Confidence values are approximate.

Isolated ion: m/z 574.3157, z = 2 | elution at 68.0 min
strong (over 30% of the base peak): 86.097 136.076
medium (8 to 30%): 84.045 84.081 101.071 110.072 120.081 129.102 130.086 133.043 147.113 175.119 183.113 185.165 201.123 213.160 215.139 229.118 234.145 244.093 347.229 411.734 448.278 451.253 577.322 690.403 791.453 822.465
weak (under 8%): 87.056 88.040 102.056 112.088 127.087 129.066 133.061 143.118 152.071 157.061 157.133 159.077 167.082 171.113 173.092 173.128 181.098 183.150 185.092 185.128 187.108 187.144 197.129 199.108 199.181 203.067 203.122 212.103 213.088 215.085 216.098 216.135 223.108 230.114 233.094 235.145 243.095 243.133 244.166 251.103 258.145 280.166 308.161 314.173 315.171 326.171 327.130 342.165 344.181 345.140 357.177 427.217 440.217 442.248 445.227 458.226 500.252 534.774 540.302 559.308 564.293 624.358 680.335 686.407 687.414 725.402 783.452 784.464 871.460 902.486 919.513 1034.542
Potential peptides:
- LDQTIETLSK [99%]
Modified residues: none
Precursor error: +3.2 ppm
Intensity explained: 53%
Bond coverage: 9 of 9
From protein: Protein CLASP-2 (cls-2, P32744)
Fragment assignments:
- 84.045: immonium E-H2O
- 84.081: immonium K-NH3
- 86.097: immonium L/I
- 88.040: immonium D
- 101.071: immonium Q
- 102.056: immonium E
- 129.102: y1-H2O
- 130.086: y1-NH3
- 147.113: y1
- 201.123: a2
- 216.135: y2-H2O
- 229.118: b2
- 234.145: y2
- 326.171: TIE-H2O internal
- 327.130: DQT-H2O internal
- 344.181: TIE internal
- 345.140: DQT internal
- 347.229: y3
- 357.177: b3
- 440.217: b4-H2O
- 445.227: TIET internal
- 448.278: y4
- 451.253: y8-H2O++
- 458.226: b4
- 559.308: y5-H2O
- 577.322: y5
- 690.403: y6
- 791.453: y7
- 902.486: y8-NH3
- 919.513: y8
- 1034.542: y9

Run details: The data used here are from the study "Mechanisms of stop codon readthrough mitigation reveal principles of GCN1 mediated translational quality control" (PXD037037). The study's record names Caenorhabditis elegans and Homo sapiens. Digestion: trypsin. Instrument: Q Exactive HF (fragmentation by HCD).